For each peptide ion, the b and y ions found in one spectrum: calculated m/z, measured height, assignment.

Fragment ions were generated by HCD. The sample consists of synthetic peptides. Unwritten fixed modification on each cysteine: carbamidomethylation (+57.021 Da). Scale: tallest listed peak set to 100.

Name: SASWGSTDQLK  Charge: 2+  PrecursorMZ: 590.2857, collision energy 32
- 147.113 = 5 y1+
- 159.076 = 25 b2+
- 260.197 = 4 y2+
- 388.255 = 5 y3+
- 467.735 = 5 y8++
- 503.282 = 4 y4+
- 511.251 = 1 y9++
- 604.330 = 8 y5+
- 691.362 = 16 y6+
- 748.384 = 100 y7+
- 934.463 = 23 y8+
- 1021.495 = 20 y9+

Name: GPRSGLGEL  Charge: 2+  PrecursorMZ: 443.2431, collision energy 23
- 132.102 = 63 y1+
- 261.145 = 5 y2+
- 311.183 = 4 b3+
- 313.174 = 4 b7++
- 318.166 = 6 y3+
- 377.696 = 83 b8++
- 398.215 = 1 b4+
- 455.236 = 4 b5+
- 568.320 = 41 b6+
- 625.342 = 35 b7+
- 731.405 = 1 y7+
- 754.384 = 100 b8+

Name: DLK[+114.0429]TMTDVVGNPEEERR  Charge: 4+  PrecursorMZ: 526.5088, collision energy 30
- 175.119 = 6 y1+
- 229.118 = 7 b2+
- 331.220 = 4 y2+
- 362.516 = 3 y9+++
- 395.539 = 1 y10+++
- 402.700 = 1 b6++
- 408.204 = 9 y6++
- 460.263 = 2 y3+
- 465.225 = 5 y7++
- 471.256 = 11 b3+
- 493.736 = 85 y8++
- 543.270 = 100 y9++
- 572.304 = 6 b4+
- 589.305 = 2 y4+
- 592.805 = 48 y10++
- 625.639 = 11 y15+++
- 650.318 = 43 y11++
- 700.842 = 37 y12++
- 703.344 = 5 b5+
- 757.861 = 2 b13++
- 766.362 = 11 y13++
- 804.392 = 3 b6+
- 815.401 = 2 y6+
- 816.886 = 7 y14++
- 919.419 = 8 b7+
- 1018.487 = 4 b8+

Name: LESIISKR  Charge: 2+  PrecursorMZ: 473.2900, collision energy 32
- 175.119 = 38 y1+
- 243.134 = 33 b2+
- 330.166 = 13 b3+
- 352.227 = 8 y6++
- 390.246 = 19 y3+
- 416.748 = 5 y7++
- 503.330 = 45 y4+
- 616.414 = 14 y5+
- 703.446 = 100 y6+
- 832.489 = 32 y7+

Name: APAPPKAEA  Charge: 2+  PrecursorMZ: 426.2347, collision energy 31
- 169.097 = 51 b2+
- 240.134 = 9 b3+
- 306.671 = 29 y6++
- 390.716 = 11 y8++
- 418.230 = 4 y4+
- 515.282 = 25 y5+
- 612.335 = 100 y6+
- 683.372 = 17 y7+
- 780.425 = 2 y8+

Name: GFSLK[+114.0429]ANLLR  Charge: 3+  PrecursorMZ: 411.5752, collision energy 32
- 175.119 = 26 y1+
- 205.097 = 20 b2+
- 288.203 = 30 y2+
- 292.129 = 7 b3+
- 401.287 = 29 y3+
- 414.756 = 13 y6++
- 471.298 = 6 y7++
- 515.330 = 43 y4+
- 586.367 = 100 y5+
- 828.505 = 46 y6+

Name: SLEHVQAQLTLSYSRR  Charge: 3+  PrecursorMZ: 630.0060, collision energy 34
- 175.119 = 23 y1+
- 201.123 = 22 b2+
- 291.161 = 2 y4++
- 330.166 = 2 b3+
- 334.677 = 2 y5++
- 383.198 = 2 b7++
- 391.219 = 2 y6++
- 418.252 = 2 y3+
- 441.743 = 3 y7++
- 447.227 = 3 b8++
- 467.225 = 23 b4+
- 498.285 = 3 y8++
- 562.315 = 7 y9++
- 566.293 = 11 b5+
- 597.833 = 23 y10++
- 654.351 = 4 b12++
- 661.862 = 87 y11++
- 668.347 = 23 y5+
- 694.352 = 7 b6+
- 711.397 = 100 y12++
- 765.389 = 9 b7+
- 779.926 = 47 y13++
- 781.432 = 6 y6+
- 844.447 = 41 y14++
- 857.450 = 1 b15++
- 882.479 = 4 y7+
- 893.448 = 5 b8+
- 995.563 = 2 y8+
- 1006.532 = 2 b9+
- 1107.579 = 2 b10+
- 1123.622 = 1 y9+

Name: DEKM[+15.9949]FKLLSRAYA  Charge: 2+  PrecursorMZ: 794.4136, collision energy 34
- 245.077 = 12 b2+
- 253.118 = 7 y2+
- 373.172 = 25 b3+
- 461.279 = 4 y8++
- 480.257 = 11 y4+
- 520.207 = 11 b4+
- 534.814 = 2 y9++
- 567.289 = 45 y5+
- 608.331 = 10 y10++
- 632.840 = 3 b10++
- 667.276 = 4 b5+
- 672.379 = 15 y11++
- 680.373 = 67 y6+
- 736.900 = 9 y12++
- 749.890 = 4 b12++
- 793.457 = 100 y7+
- 908.455 = 3 b7+
- 921.552 = 66 y8+
- 1068.620 = 77 y9+
- 1215.655 = 8 y10+

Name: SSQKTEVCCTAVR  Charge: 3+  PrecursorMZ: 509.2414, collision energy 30
- 175.071 = 17 b2+
- 175.119 = 32 y1+
- 274.187 = 10 y2+
- 303.655 = 3 y5++
- 345.224 = 32 y3+
- 380.695 = 3 b7++
- 383.670 = 15 y6++
- 433.205 = 2 y7++
- 446.272 = 60 y4+
- 460.711 = 2 b8++
- 606.303 = 100 y5+
- 612.297 = 24 y10++
- 661.315 = 45 b6+
- 676.326 = 14 y11++
- 719.842 = 9 y12++
- 760.384 = 25 b7+
- 766.333 = 74 y6+
- 865.402 = 13 y7+
- 920.414 = 7 b8+
- 994.444 = 9 y8+
- 1095.492 = 10 y9+

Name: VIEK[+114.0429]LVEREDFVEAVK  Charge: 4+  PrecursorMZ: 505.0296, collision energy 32
- 147.113 = 68 y1+
- 159.113 = 12 y3++
- 213.160 = 43 b2+
- 246.181 = 28 y2+
- 292.674 = 4 b4++
- 317.218 = 32 y3+
- 342.202 = 6 b3+
- 446.261 = 67 y4+
- 545.329 = 17 y5+
- 546.788 = 13 y9++
- 559.305 = 9 y13+++
- 584.340 = 10 b4+
- 611.309 = 80 y10++
- 640.014 = 12 y15+++
- 660.843 = 100 y11++
- 663.357 = 18 b10++
- 692.398 = 8 y6+
- 697.424 = 9 b5+
- 717.385 = 95 y12++
- 736.891 = 10 b11++
- 838.454 = 22 y13++
- 902.976 = 14 y14++

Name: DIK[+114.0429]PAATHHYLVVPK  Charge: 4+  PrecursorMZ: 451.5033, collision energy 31
- 147.113 = 11 y1+
- 229.118 = 12 b2+
- 236.132 = 8 b3++
- 244.166 = 100 y2+
- 343.234 = 11 y3+
- 365.210 = 1 y9+++
- 428.258 = 10 y7++
- 442.302 = 5 y4+
- 444.919 = 23 y12+++
- 471.256 = 15 b3+
- 525.632 = 12 y13+++
- 543.278 = 2 b9++
- 547.311 = 5 y9++
- 555.386 = 5 y5+
- 582.830 = 12 y10++
- 618.348 = 17 y11++
- 624.810 = 3 b10++
- 639.346 = 1 b5+
- 666.875 = 36 y12++
- 681.352 = 2 b11++
- 718.450 = 8 y6+
- 855.509 = 6 y7+

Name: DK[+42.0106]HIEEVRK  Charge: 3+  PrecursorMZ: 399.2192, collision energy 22
- 147.113 = 5 y1+
- 201.645 = 17 y3++
- 266.166 = 17 y4++
- 268.645 = 1 b4++
- 286.140 = 14 b2+
- 303.214 = 2 y2+
- 330.687 = 10 y5++
- 333.166 = 15 b5++
- 387.229 = 22 y6++
- 397.688 = 5 b6++
- 402.282 = 14 y3+
- 423.199 = 21 b3+
- 455.759 = 100 y7++
- 525.272 = 12 b8++
- 531.325 = 28 y4+
- 536.283 = 10 b4+
- 540.812 = 14 y8++
- 660.367 = 15 y5+
- 665.325 = 10 b5+
- 773.452 = 3 y6+
- 794.368 = 5 b6+